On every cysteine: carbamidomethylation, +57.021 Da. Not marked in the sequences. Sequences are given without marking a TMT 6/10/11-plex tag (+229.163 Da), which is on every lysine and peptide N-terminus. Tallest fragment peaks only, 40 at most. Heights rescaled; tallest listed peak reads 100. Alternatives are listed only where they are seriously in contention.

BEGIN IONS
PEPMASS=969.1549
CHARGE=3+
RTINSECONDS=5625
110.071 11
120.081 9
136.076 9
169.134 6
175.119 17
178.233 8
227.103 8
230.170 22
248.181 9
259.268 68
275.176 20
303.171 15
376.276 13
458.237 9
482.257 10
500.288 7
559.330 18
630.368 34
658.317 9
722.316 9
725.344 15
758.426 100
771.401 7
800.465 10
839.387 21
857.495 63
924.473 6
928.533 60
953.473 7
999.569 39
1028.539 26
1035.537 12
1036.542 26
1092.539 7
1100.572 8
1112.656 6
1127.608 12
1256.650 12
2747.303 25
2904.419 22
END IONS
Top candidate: ESIAQVAAISAADEEVGSLIAEAM(+15.99)ER, 90%
Mods: oxidation on M24
Precursor error: -5.5 ppm
Backbone bonds with an ion: 11 of 25
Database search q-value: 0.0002
Precursor neutral mass: 2904.443 Da
Order not shown by the fragments: E1-I3, S10-D13, E14-V16, G17-I20, A21-E25
Peak identities:
- y1, 175.119
- cleaved tag, 230.170
- y4-CH4SO, 458.237
- b3, 559.330
- b4, 630.368
- y6-CH4SO, 658.317
- y6, 722.316
- y13(2+), 725.344
- b5, 758.426
- y7-CH4SO, 771.401
- b6, 857.495
- b7, 928.533
- b8, 999.569
- y10-CH4SO, 1028.539
- y10, 1092.539
- b9, 1112.656
- y11-CH4SO, 1127.608
- y12-CH4SO, 1256.650

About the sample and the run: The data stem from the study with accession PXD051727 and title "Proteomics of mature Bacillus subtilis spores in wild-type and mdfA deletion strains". The origin of the sample is Bacillus subtilis PY79. Sample conditions: strain: PY79; material: mature spores; extract: high pH reversed-phase peptide fraction; fraction: 2. Proteins were proteolysed with trypsin. The data come from Orbitrap Fusion.